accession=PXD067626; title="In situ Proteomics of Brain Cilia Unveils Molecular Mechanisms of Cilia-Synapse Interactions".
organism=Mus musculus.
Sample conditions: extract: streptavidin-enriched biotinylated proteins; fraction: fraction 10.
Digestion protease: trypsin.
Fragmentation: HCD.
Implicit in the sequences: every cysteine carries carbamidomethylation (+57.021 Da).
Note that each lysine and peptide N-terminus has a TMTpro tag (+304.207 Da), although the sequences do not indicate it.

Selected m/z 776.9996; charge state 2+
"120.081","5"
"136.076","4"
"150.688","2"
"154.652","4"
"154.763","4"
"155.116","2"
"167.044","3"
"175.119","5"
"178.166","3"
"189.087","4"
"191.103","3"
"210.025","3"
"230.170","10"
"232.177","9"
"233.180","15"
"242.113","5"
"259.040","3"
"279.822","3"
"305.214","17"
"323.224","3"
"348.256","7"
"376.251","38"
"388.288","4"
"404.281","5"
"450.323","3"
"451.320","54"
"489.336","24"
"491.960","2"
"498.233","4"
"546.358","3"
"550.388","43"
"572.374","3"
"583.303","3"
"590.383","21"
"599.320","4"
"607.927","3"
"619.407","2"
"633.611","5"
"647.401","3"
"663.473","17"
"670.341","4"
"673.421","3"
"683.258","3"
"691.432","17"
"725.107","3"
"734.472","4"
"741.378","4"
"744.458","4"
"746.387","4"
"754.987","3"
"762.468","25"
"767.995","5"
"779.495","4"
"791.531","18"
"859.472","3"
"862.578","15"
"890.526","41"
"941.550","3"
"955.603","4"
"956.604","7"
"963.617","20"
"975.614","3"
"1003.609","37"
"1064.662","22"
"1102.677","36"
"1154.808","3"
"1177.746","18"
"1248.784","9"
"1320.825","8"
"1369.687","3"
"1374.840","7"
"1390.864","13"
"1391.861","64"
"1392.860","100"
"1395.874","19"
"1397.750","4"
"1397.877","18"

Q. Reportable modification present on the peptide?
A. No modification to report.

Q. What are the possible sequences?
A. ALTTAQIVK
Confidence in the match: 0.99

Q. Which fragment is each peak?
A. whole tag = 305.214 | a1+ = 348.256 | b1+ = 376.251 | y1+ = 451.320 | b2+ = 489.336 | y2+ = 550.388 | b3-H2O+ = 572.374 | b3+ = 590.383 | y3+ = 663.473 | b4-H2O+ = 673.421 | b4+ = 691.432 | a5+ = 734.472 | b5-H2O+ = 744.458 | b5+ = 762.468 | p-H2O++ = 767.995 | y4+ = 791.531 | b6+ = 890.526 | y6+ = 963.617 | a7+ = 975.614 | b7+ = 1003.609 | y7+ = 1064.662 | b8+ = 1102.677 | y8+ = 1177.746

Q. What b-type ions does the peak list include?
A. b1, b2, b3, b4, b5, b6, b7 and b8.